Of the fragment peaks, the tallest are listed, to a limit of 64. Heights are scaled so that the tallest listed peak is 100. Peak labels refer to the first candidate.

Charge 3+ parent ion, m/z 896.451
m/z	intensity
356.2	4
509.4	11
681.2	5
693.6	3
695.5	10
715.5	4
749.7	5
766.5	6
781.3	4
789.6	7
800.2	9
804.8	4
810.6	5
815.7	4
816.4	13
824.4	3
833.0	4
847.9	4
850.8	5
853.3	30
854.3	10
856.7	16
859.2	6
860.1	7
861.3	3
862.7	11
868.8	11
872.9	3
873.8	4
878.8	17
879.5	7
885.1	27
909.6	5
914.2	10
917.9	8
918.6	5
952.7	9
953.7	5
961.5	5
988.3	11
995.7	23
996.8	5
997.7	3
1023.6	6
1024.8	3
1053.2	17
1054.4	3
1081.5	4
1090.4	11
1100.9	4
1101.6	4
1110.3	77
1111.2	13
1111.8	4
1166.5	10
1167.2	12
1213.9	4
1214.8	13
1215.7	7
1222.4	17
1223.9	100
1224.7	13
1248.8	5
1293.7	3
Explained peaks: 356.2 [b3], 509.4 [y4], 681.2 [y13(2+)], 695.5 [y6], 766.5 [y7], 789.6 [b13(2+)], 800.2 [y15(2+)], 816.4 [y22(3+)], 833.0 [b14(2+)], 853.3 [y8], 854.3 [y8 M+1], 856.7 [y16(2+)], 868.8 [b15(2+)], 914.2 [y17(2+)], 917.9 [b16(2+)], 952.7 [y9], 953.7 [y9 M+1], 961.5 [b17(2+)], 988.3 [b18-H2O(2+)], 995.7 [y18(2+)], 1023.6 [y10], 1024.8 [y10 M+1], 1053.2 [y19(2+)], 1090.4 [b20(2+)], 1110.3 [y20(2+)], 1166.5 [y21(2+)], 1214.8 [y22-H2O(2+)], 1223.9 [y22(2+)]
Putative IDs:
#1 LQNLNDYDLTHLHSAVSAGEPLNR[Label:13C(6)15N(4)] (99%)
Mods: a heavy SILAC label on R24 | Calculated monoisotopic mass: 2686.3339 Da | Matched intensity: 65% | From protein: Putative long chain fatty acid-CoA ligase VraA (NWMN_2506, A0A0H3KAL4) | Species: Staphylococcus aureus | Precursor neutral mass: 2686.331 Da | Order not fixed by the main ion series: L1-Q2, T10-H11, L12-H13, G19-E20, P21-R24

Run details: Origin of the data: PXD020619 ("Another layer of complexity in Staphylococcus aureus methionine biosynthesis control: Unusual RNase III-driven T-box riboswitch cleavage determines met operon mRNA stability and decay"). In terms of species, the sample is from Staphylococcus aureus subsp. aureus str. Newman. The enzyme used for digestion was trypsin. Tandem mass spectra were obtained by CID. Fragment tolerance: 0.5 m/z.